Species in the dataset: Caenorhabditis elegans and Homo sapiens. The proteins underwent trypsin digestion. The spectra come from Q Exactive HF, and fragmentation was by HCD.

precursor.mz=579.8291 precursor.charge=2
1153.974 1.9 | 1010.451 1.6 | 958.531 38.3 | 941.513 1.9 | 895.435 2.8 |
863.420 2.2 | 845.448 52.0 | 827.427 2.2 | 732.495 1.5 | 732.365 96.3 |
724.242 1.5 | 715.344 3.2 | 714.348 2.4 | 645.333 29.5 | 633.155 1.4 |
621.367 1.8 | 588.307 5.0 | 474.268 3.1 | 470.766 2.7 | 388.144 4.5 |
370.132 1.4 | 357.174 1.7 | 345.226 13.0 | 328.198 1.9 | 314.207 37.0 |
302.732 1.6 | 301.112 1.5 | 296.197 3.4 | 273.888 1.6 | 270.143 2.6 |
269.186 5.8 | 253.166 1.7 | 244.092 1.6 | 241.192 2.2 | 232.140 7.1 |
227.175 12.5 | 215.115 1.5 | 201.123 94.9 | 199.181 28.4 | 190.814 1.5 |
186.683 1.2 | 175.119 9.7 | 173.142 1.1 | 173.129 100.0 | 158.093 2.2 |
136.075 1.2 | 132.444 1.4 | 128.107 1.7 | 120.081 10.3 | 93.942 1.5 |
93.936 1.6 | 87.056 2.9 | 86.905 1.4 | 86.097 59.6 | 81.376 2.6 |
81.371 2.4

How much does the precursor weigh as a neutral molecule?
By the relation M = (m/z − 1.00728) × 2, M is 1157.644 Da.

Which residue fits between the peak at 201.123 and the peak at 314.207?
Measured gap 113.084 versus residue mass 113.084: a match to leucine or isoleucine (L/I).

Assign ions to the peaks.
mz,ion
175.119,y1 +R
232.140,y2 +G
345.226,y3 +I
474.268,y4 +E
588.307,y5 +N
645.333,y6 +G
732.365,y7 +S
845.448,y8 +L
958.531,y9 +L
201.123,b2 +SI
314.207,b3 +L
158.093,y1-NH3
215.115,y2-NH3
328.198,y3-NH3
714.348,y7-H2O
715.344,y7-NH3
941.513,y9-NH3
470.766,y9-H2O^2+
296.197,b3-H2O
173.129,a2
199.181,IL-CO internal
227.175,IL internal
244.092,NE internal
301.112,GNE internal
357.174,NEI internal
388.144,SGNE internal
86.097,imm(L/I)
87.056,imm(N)

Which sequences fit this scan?
SILLSGNEIGR, 99%

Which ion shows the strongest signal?
Peak at m/z 173.129, assigned a2: the first 2 residues (SI), charge 1+, minus CO.